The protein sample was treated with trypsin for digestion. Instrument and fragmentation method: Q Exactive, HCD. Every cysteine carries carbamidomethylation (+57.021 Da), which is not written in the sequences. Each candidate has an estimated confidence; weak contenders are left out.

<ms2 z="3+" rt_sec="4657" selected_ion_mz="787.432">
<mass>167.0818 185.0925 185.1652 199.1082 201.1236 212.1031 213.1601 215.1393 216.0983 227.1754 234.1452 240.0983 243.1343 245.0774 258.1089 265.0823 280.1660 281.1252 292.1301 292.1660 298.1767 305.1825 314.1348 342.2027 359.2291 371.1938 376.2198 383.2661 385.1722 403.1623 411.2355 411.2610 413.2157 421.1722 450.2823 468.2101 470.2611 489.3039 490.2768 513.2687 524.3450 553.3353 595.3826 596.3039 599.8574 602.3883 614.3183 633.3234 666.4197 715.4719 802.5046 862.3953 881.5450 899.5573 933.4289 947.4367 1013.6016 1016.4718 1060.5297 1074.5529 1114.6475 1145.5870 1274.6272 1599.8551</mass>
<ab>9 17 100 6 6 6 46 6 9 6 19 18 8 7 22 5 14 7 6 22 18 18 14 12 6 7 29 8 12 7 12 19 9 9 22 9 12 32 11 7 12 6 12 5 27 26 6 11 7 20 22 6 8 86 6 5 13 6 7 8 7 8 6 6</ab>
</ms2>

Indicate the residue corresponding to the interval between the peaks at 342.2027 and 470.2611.
The gap equals 128.0584 and corresponds to glutamine (Q), which has a residue mass of 128.0586.

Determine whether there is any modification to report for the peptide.
Nope.

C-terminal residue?
Lysine, symbol K.

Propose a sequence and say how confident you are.
VIEQYKPTDATTNPSLLLAASK, secure

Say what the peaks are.
int(PS-H2O) 167.0818
int(PS) 185.0925
a2 185.1652
int(PT) 199.1082
int(SL) 201.1236
int(NP) 212.1031
b2 213.1601
int(IE-CO) 215.1393
int(TN) 216.0983
int(LL) 227.1754
y2 234.1452
int(EQ-H2O) 240.0983
int(IE) 243.1343
int(EQ) 258.1089
int(PSL-H2O) 280.1660
int(QY) 292.1301
int(YK) 292.1660
int(PSL) 298.1767
y3 305.1825
int(PTD) 314.1348
b3 342.2027
int(IEQ) 371.1938
y4 376.2198
int(PTDA) 385.1722
int(EQY-H2O) 403.1623
int(PSLL) 411.2610
int(EQY) 421.1722
y9^2 450.2823
b4 470.2611
y5 489.3039
int(PSLLL) 524.3450
int(PSLLLA) 595.3826
y6 602.3883
b5 633.3234
y7 715.4719
y8 802.5046
y9-H2O 881.5450
y9 899.5573
y10 1013.6016
b9 1074.5529
y11 1114.6475
b10 1145.5870
y16 1599.8551

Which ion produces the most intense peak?
For m/z 185.1652, the assignment is a2: the first 2 residues (VI), charge 1+, minus CO.

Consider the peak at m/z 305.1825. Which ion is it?
That peak, m/z 305.1825, is y3: the last 3 residues (ASK), charge 1+.

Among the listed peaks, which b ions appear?
b2, b3, b4, b5, b9 and b10.